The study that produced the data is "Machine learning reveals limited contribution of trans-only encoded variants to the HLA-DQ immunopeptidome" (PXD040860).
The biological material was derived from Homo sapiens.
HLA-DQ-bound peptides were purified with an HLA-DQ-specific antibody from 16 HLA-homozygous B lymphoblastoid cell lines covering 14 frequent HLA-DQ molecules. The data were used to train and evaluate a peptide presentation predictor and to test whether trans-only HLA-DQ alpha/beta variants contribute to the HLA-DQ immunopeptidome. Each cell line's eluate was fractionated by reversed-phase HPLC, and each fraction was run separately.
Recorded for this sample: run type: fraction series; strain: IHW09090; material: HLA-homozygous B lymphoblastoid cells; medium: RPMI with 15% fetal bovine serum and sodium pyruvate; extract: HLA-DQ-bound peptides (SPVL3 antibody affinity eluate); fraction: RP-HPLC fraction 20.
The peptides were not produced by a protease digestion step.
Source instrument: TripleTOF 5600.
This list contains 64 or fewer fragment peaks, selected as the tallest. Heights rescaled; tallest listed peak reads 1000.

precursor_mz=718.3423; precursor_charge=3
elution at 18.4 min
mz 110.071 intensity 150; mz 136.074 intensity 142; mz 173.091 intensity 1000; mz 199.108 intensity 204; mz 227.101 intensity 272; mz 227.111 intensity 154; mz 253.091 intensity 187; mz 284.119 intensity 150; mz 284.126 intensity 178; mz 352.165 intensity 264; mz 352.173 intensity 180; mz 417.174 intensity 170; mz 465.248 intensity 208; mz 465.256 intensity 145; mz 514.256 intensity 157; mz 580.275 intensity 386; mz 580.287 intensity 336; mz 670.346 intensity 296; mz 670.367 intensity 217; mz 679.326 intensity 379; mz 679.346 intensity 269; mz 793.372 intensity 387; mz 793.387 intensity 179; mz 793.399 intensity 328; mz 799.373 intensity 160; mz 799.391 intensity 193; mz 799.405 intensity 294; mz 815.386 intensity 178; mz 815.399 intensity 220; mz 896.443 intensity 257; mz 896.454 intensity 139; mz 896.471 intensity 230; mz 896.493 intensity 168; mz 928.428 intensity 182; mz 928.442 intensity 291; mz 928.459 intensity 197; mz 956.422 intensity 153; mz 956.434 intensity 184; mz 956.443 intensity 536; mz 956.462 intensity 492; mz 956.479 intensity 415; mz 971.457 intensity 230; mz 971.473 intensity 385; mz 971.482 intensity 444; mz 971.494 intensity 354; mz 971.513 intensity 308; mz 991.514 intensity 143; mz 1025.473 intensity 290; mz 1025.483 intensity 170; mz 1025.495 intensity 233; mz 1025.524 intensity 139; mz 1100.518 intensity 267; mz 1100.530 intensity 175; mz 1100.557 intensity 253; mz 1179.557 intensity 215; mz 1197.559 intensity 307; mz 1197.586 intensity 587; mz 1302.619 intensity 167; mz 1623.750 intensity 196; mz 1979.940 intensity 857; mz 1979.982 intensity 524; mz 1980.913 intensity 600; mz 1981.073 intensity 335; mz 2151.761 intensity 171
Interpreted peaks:
y2 +PG 173.091
y7 815.386
y9 +GV 971.482
y10 +E 1100.518
y11 +P 1197.586
b4 465.248
b5 +D 580.275
b6 +V 679.346
b8 +GG 793.387
b9 +Y 956.443
b15 1623.750
b18 +IDE 1980.913
y3-H2O 284.126
y8-H2O 896.443
y11-H2O 1179.557
imm. H 110.071
imm. Y 136.074
Hits:
* IDVHDVGGYPEGVERIDEPG (0.99)
PTMs: none | Chemical formula: C93H141N25O34 | Theoretical neutral mass: 2152.0073 Da | Intensity explained: 32% | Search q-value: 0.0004 | Protein's organism: Homo sapiens | Stretches of unproven order: I1-H4, G12-V13, E14-R15, I16-E18, P19-G20